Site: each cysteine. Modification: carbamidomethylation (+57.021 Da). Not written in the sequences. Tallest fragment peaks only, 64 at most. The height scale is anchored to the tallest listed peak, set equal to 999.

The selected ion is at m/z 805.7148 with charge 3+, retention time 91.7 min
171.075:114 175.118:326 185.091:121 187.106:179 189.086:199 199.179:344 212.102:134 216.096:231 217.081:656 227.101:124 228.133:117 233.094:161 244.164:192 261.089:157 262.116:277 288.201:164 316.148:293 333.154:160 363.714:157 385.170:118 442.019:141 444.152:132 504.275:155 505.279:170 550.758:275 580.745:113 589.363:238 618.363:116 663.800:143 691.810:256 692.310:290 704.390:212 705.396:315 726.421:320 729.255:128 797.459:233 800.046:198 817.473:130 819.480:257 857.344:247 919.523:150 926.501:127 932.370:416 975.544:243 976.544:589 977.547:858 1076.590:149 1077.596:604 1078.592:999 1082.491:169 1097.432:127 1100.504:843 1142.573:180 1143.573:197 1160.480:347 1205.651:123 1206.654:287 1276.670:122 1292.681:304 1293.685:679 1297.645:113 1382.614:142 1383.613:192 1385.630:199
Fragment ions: 175.118 (y1) | 589.363 (y5) | 726.421 (y6) | 363.714 (y6(2+)) | 797.459 (y7) | 926.501 (y8) | 1142.573 (y10) | 932.370 (b7) | 1160.480 (b9) | 580.745 (b9(2+)) | 800.046 (p-17(3+)) | 1143.573 (y10 isotope)
Peptide matches:
* IRCEEEDVELSEEAHTVLTR (90%)
Mods: only the fixed ones | Calculated monoisotopic mass: 2414.1384 Da | Error: -6.5 ppm | Source protein: RuvB-like helicase (RUVBL2, A0A671U7G8) | Taxon: Sparus aurata | Residues the ladder does not order: I1-D7, V8-E9, S11-E12, T16-T19

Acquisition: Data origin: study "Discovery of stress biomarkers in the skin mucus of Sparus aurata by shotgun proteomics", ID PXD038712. Organism(s): Sparus aurata. Sample conditions: material: skin mucus; treatment: hypoxia. Enzyme: trypsin. The instrument used was Q Exactive.